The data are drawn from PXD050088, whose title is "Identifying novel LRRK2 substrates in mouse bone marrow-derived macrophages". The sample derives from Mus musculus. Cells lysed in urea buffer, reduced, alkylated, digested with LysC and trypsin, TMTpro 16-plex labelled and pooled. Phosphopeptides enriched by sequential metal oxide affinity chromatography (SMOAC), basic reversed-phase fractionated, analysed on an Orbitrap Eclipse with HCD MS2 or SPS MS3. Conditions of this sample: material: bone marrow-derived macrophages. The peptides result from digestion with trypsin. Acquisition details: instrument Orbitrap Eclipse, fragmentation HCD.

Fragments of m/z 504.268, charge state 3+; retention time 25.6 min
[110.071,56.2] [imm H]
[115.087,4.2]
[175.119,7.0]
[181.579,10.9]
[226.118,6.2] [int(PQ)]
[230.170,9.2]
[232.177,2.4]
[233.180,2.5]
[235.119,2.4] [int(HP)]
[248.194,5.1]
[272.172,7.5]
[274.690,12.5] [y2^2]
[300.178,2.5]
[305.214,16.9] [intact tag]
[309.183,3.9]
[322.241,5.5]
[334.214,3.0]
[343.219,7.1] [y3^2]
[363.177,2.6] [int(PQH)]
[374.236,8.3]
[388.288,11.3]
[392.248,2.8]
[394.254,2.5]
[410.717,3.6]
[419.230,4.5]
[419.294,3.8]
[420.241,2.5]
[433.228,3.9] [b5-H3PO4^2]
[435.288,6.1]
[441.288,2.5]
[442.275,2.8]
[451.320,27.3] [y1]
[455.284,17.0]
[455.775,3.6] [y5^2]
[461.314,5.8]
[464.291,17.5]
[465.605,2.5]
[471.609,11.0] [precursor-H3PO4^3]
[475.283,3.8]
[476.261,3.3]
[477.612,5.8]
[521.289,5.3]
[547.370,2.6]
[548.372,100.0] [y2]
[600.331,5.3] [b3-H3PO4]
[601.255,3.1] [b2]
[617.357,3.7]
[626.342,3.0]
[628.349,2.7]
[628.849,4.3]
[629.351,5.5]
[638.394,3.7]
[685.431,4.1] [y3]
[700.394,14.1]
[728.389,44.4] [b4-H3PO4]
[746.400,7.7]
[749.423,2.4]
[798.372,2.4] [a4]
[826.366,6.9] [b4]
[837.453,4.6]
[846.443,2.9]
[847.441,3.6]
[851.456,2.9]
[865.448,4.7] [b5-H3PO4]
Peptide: [TMTpro]-S[Phospho]EPQHPK[TMTpro] - 0.99
Molecular formula: C51[13C]14H106N13[15N]4O21P
Explained intensity: 57%
Protein: Pleckstrin homology domain-containing family A member 2 (Plekha2, Q9ERS5)
Neutral mass: 1509.782 Da
Order not fixed by the main ion series: S1-E2, P3-Q4